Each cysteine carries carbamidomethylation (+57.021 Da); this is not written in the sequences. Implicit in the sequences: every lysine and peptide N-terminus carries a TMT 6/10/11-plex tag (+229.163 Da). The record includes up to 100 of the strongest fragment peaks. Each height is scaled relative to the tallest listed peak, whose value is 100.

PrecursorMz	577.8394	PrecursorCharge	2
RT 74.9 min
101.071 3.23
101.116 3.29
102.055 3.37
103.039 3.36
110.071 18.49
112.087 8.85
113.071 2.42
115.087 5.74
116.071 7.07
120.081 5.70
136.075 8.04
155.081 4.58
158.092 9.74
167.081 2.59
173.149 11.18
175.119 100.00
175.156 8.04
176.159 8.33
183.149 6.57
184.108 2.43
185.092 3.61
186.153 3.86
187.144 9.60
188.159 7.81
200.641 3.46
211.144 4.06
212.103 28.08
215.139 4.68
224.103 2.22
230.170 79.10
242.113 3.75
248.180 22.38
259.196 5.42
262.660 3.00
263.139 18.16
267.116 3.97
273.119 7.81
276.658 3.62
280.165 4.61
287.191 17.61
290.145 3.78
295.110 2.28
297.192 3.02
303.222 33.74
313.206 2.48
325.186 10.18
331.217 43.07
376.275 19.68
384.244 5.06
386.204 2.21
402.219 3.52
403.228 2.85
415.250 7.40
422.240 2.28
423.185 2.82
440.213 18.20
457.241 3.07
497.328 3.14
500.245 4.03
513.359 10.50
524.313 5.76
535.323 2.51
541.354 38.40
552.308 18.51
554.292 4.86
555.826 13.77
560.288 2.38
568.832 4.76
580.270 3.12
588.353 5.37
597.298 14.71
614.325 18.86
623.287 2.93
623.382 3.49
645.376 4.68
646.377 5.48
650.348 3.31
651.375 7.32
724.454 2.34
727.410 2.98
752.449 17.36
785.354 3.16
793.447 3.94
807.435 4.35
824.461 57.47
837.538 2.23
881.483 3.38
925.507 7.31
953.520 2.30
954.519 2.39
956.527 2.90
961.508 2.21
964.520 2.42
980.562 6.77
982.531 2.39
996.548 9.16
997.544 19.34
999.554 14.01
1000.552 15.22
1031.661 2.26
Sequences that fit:
* TPLPNIDR (confident)
Molecular formula: C48[13C]4H88N13[15N]O15
Monoisotopic mass: 1153.6658 Da
Precursor mass error: -1.4 ppm
Intensity explained: 52%
Bonds covered: 6 of 7
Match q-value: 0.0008
Protein: RNA-binding protein NOB1 (Nob1, Q8BW10)
Observed mass: 1153.664 Da
Order not shown by the fragments: P4-N5
Assigned peaks: 112.09 [R-NH3 immonium]; 158.09 [y1-NH3]; 175.12 [y1]; 230.17 [cleaved tag]; 273.12 [y2-NH3]; 290.15 [y2]; 303.22 [a1]; 325.19 [internal LPN]; 331.22 [b1]; 386.20 [y3-NH3]; 403.23 [y3]; 422.24 [internal PLPN]; 440.21 [internal PNID]; 500.25 [y4-NH3]; 513.36 [a3]; 535.32 [internal PLPNI]; 541.35 [b3]; 568.83 [p-H2O(2+)]; 597.30 [y5-NH3]; 614.33 [y5]; 650.35 [internal PLPNID]; 724.45 [a5]; 727.41 [y6]; 752.45 [b5]; 807.44 [y7-NH3]; 824.46 [y7]; 980.56 [b7]

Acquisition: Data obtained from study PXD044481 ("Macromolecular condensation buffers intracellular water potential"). Sample organism: Mus musculus. Recorded for this sample: material: primary lung fibroblasts; tmt channels: control, hypoosmotic, hyperosmotic, low temperature, high temperature (duplicates) mixed in one run. Digestion of the proteins employed trypsin. Acquisition: HCD on Q Exactive.